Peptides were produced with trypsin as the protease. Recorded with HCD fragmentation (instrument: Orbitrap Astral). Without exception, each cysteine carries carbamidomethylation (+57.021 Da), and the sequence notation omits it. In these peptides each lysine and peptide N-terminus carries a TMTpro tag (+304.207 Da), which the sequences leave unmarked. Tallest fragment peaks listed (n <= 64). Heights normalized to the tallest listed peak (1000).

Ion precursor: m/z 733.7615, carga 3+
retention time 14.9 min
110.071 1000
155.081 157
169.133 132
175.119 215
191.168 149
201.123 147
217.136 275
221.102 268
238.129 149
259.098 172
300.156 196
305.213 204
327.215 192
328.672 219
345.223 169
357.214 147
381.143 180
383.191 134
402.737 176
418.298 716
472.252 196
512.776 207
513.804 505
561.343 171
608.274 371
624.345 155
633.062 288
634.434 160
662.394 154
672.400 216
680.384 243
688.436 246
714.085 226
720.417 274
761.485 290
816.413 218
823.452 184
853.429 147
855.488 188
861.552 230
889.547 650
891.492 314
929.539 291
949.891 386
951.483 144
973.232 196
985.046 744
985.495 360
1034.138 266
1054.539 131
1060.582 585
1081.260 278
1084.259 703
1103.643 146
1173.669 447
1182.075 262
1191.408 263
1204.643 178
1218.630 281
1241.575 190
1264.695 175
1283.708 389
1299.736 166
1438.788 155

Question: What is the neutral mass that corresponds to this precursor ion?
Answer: With 1.00728 as the proton mass, (m/z − 1.00728) × 3 = 2198.263 Da.

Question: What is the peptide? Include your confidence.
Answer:
1) IPFVQHLMSVAVVEAVR (near certain, 99%)

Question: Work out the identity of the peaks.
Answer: 110.07 immonium H, 175.12 y1, 300.16 internal VEA, 305.21 tag ion, 327.22 y3-H2O, 345.22 y3, 357.21 internal SVAV, 418.30 b1, 472.25 internal PFVQ, 513.80 b6 2+, 561.34 b7-H2O 2+, 634.43 a3, 672.40 y6, 720.42 b10-NH3 2+, 761.49 b4, 861.55 a5, 889.55 b5, 891.49 y16 2+, 929.54 y9, 1060.58 y10, 1173.67 y11, 1438.79 y13

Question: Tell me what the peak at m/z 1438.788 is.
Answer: It is y13 at m/z 1438.788: the last 13 residues (QHLMSVAVVEAVR), charge 1+.

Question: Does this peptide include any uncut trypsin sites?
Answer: The peptide contains none.